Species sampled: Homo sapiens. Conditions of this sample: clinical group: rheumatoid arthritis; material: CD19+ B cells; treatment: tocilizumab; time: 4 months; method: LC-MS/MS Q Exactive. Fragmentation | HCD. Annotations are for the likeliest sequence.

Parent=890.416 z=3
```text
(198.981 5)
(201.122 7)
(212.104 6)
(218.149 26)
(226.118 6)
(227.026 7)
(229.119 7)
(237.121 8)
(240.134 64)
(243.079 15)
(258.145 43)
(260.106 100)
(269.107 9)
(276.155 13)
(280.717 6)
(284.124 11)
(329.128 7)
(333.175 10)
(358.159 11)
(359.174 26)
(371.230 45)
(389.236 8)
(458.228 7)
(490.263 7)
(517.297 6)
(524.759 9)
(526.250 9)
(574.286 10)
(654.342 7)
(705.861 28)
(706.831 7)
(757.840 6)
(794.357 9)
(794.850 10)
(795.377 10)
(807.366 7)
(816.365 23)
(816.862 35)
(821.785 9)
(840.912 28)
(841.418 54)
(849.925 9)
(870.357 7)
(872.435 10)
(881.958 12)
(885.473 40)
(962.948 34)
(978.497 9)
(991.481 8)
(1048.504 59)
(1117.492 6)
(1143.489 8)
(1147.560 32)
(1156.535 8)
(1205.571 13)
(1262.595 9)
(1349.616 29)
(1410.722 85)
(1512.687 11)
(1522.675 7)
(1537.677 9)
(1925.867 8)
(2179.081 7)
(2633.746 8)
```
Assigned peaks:
ion	m/z
b(2)	260.106
y(9)	1048.504
y(3)-H2O	371.230
y(2)-H2O	258.145
y(17)²⁺	962.948
y(10)	1147.560
y(12)	1349.616
b(3)	359.174
b(2)-NH3	243.079
y(2)	276.155
y(21)²⁺	1205.571
VEE internal	358.159
y(13)	1512.687
y(10)²⁺	574.286
y(9)²⁺	524.759
y(11)	1262.595
y(8)	991.481
y(3)	389.236
y(14)²⁺	807.366
b(13)	1522.675
VE internal	229.119
VT internal	201.122
y(4)	517.297
Assignment: MQVEEKPDVTYSDVGGC[Carbamidomethyl]KEQIEK
Reliability: 99%
Modifications: carbamidomethylation on C17; Chemical formula: C112H181N29O42S2; Theoretical neutral mass: 2668.2360 Da; Cleavages seen: 13 of 22; Taxon: Homo sapiens; Order not shown by the fragments: M1-Q2, E4-K6, P7-V9, G16-E19, E22-K23